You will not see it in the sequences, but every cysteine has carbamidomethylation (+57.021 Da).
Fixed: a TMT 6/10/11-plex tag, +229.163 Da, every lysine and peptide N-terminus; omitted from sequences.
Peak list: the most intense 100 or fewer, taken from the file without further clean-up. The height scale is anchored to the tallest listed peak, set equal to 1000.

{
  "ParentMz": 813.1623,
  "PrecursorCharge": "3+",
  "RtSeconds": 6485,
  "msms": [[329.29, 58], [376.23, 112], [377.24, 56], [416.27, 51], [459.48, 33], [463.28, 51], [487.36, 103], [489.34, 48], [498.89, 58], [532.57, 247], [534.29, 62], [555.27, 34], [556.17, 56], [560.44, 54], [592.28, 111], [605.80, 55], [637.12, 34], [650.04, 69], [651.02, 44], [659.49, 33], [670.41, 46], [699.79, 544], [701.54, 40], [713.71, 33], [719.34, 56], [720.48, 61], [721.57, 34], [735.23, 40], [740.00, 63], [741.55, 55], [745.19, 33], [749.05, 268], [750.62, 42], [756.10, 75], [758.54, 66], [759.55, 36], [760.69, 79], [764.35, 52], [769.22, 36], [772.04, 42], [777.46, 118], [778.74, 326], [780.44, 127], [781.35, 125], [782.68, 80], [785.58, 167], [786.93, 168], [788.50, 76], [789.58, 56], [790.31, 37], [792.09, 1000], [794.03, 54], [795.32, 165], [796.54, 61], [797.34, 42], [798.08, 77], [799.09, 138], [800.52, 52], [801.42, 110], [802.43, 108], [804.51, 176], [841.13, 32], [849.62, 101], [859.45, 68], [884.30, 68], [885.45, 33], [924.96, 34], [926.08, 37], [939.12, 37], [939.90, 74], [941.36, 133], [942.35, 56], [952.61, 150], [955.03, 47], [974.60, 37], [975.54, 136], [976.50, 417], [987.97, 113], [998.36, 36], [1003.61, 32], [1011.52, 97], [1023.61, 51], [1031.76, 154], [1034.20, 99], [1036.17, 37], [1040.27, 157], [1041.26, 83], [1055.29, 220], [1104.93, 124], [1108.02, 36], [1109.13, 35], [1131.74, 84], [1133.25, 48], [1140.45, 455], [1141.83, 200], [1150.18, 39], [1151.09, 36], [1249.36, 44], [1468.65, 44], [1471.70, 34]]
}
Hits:
1) VSAPGVQGDVKGPQVALK	0.99
Modifications: only the fixed ones
Formula: C101[13C]12H192N25[15N]3O30
Explained intensity: 28%
Bonds covered: 9 of 17
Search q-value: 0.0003
Protein: Neuroblast differentiation-associated protein AHNAK (AHNAK, Q09666)
Protein positions: 520-537
Protein's organism: Homo sapiens
Residues the ladder does not order: P4-V6, G8-D9, V10-K11, P13-L17
Marked peaks:
- y1, 376.23
- b3, 487.36
- y9++, 699.79
- b11++, 749.05
- b12++, 777.46
- y11++, 785.58
- y12++, 849.62
- y6, 884.30
- y6 isotope, 885.45
- y7, 941.36
- y7 isotope, 942.35
- y15++, 976.50
- y16++, 1011.52
- b17++, 1031.76
- b9, 1040.27
- b9 isotope, 1041.26
- y17++, 1055.29

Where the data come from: Taxon: Homo sapiens. Cells and islets lysed, FASP digestion, TMT 11-plex labelling, offline basic pH reversed-phase fractionation into 12 fractions; nanoLC (Accucore C18, 2.5 h gradient) on Orbitrap Fusion with multi-notch SPS-MS3 quantification. Conditions of this sample: run type: fraction series; material: hiPSC-derived pancreatic endocrine cells and adult pancreatic islets (mixed in TMT pool); extract: basic pH reversed-phase peptide fraction. The proteins were cleaved with trypsin. Instrument = Orbitrap Fusion; fragmentation = CID. Fragment tolerance: 0.5 m/z.